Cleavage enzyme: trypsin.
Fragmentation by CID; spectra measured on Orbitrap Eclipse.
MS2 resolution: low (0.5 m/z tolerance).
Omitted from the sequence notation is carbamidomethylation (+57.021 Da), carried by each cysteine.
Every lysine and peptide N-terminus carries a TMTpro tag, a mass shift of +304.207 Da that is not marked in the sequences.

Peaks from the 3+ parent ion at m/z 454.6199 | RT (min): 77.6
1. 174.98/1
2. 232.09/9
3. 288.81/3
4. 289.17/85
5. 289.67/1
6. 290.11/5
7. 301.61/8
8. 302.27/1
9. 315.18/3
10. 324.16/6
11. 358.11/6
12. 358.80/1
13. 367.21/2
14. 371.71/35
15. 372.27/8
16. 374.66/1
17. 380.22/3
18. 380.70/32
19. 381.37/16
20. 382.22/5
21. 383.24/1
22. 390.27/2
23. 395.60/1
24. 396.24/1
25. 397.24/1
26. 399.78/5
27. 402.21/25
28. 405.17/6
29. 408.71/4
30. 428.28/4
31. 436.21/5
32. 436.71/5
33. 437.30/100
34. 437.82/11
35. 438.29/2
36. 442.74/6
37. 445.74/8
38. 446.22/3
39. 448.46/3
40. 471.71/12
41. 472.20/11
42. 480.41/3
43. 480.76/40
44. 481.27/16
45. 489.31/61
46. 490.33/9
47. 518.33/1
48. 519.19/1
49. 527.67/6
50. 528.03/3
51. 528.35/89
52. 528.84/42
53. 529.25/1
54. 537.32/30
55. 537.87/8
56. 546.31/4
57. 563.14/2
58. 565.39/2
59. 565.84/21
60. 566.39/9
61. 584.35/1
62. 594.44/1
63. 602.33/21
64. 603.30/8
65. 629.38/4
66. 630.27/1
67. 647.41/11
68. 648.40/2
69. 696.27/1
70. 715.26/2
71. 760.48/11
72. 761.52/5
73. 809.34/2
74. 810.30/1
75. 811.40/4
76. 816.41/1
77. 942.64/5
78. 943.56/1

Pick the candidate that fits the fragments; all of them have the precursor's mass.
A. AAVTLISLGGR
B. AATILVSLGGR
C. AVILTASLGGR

A (AAVTLISLGGR).

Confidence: very strong
Matched peaks: 232.09 [y2]; 289.17 [y3]; 301.61 [y6++]; 371.71 [b5-H2O++]; 380.70 [b5++]; 399.78 [y8-H2O++]; 402.21 [y4]; 408.71 [y8++]; 428.28 [b6-H2O++]; 437.30 [b6++]; 471.71 [b7-H2O++]; 480.76 [b7++]; 489.31 [y5]; 490.33 [y5 isotope]; 528.35 [b3-H2O or b8-H2O++]; 537.32 [b8++]; 546.31 [b3]; 565.84 [b9++]; 602.33 [y6]; 603.30 [y6 isotope]; 629.38 [b4-H2O]; 630.27 [b4-H2O isotope]; 647.41 [b4]; 648.40 [b4 isotope]; 760.48 [b5]; 761.52 [b5 isotope]; 942.64 [b7-H2O]; 943.56 [b7-H2O isotope]